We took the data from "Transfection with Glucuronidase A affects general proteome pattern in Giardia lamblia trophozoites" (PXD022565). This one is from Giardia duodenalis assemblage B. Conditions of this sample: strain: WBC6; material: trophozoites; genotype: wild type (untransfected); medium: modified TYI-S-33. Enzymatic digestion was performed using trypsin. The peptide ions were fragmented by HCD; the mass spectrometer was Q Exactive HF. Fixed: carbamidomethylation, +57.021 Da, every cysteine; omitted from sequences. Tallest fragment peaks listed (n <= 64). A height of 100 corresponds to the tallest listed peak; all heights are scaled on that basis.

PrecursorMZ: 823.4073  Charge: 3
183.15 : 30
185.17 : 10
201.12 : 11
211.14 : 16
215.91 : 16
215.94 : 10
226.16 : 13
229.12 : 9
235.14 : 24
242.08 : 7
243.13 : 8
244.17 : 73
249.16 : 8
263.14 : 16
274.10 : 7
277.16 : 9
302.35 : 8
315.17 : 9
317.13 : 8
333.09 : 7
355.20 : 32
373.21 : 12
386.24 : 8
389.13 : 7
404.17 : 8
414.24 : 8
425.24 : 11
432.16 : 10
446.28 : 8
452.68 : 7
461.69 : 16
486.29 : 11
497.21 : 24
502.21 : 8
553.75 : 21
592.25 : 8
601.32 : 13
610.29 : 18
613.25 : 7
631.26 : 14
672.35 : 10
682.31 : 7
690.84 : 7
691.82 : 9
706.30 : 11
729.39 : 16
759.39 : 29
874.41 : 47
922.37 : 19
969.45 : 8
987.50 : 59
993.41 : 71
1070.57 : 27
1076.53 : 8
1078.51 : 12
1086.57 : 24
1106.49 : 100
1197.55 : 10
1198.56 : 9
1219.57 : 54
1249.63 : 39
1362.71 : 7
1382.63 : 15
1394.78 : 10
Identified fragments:
| m/z | ion |
|---|---|
| 201.12 | ID-28 internal |
| 226.16 | y2-18 |
| 229.12 | ID internal |
| 235.14 | YV-28 internal |
| 243.13 | LE internal |
| 244.17 | y2 |
| 249.16 | IY-28 internal |
| 263.14 | YV internal |
| 274.10 | DSA internal |
| 277.16 | IY internal |
| 355.20 | y3-18 |
| 373.21 | y3 |
| 389.13 | DSAD internal |
| 404.17 | b6^2+ |
| 452.68 | b7-18^2+ |
| 461.69 | b7^2+ |
| 486.29 | y4 |
| 497.21 | b8^2+ |
| 553.75 | b9^2+ |
| 592.25 | b4 |
| 601.32 | y5 |
| 610.29 | b10^2+ |
| 672.35 | y6 |
| 691.82 | b11^2+ |
| 706.30 | b5 |
| 729.39 | y13-18^2+ |
| 759.39 | y7 |
| 874.41 | y8 |
| 922.37 | b7 |
| 987.50 | y9 |
| 993.41 | b8 |
| 1086.57 | y10 |
| 1106.49 | b9 |
| 1219.57 | b10 |
| 1249.63 | y11 |
| 1362.71 | y12 |
| 1382.63 | b11 |
Best candidate: HYYQNTDALIYVIDSADLEPK
Certainty: 0.99
PTMs: none
Monoisotopic mass: 2467.1907 Da
Mass error: +3.8 ppm
Matched intensity: 75%
Bond coverage: 16 of 20
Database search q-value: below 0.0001
From protein: ADP-ribosylation factor (QR46_4134, A0A132NP56)
Residues: 80-100